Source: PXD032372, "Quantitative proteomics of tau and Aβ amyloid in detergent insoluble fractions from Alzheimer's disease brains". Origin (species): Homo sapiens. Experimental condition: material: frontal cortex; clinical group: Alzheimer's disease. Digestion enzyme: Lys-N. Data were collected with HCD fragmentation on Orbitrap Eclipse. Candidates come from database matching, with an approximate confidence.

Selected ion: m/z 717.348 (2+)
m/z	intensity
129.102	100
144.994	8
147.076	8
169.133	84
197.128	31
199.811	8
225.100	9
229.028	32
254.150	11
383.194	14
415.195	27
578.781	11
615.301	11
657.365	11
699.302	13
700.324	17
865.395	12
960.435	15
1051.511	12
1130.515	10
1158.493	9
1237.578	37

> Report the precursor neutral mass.
From (m/z − 1.00728) × 2 we get 1432.681 Da.

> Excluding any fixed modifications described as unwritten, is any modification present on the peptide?
None.

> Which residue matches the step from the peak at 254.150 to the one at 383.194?
Subtraction gives 129.044, which matches the residue mass of glutamate (E) (129.043).

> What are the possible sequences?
{"PVGESVSYSIHSTA": "99%"}

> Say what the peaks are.
415.195 y4 | 615.301 y6 | 865.395 y8 | 1051.511 y10 | 1237.578 y12 | 197.128 b2 | 254.150 b3 | 383.194 b4 | 578.781 b11++ | 169.133 a2 | 225.100 int(HS)

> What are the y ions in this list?
y4, y6, y8, y10 and y12.

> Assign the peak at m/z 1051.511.
m/z 1051.511 corresponds to y10, i.e. the last 10 residues (SVSYSIHSTA), charge 1+.

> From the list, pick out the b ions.
b2, b3, b4 and b11.